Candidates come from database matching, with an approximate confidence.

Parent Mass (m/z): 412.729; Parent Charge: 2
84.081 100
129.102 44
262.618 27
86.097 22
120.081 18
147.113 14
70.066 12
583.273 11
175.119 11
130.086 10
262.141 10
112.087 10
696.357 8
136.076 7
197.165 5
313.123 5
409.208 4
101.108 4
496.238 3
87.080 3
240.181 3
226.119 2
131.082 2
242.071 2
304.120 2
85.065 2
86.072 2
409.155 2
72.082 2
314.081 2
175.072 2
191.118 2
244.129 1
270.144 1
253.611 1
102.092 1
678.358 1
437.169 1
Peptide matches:
* KLSSFDK - very high, 99%
PTMs: none | Monoisotopic mass: 823.4440 Da | Share of listed intensity explained: 70% | Bonds covered: 6 of 6 | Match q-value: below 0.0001 | Neutral mass: 823.443 Da | Order not fixed by the main ion series: none
Fragment ions:
84.081,immonium K-NH3
86.097,immonium L/I
101.108,a1
120.081,immonium F
129.102,y1-H2O
130.086,y1-NH3
147.113,y1
244.129,y2-H2O
262.141,y2
409.208,y3
437.169,int. SSFD
496.238,y4
583.273,y5
696.357,y6

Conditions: The biological material was derived from Arabidopsis thaliana. Recorded for this sample: strain: Col-0; material: roots; treatment: naphthyl acetic acid; dose: 5 µM; time: 3 days after treatment (17 days growth); medium: 0.3x Murashige and Skoog, 1% sucrose, liquid; extract: anti-GFP co-immunoprecipitation of crosslinked microsomes. Protein cleavage by trypsin. Which instrument? Q Exactive.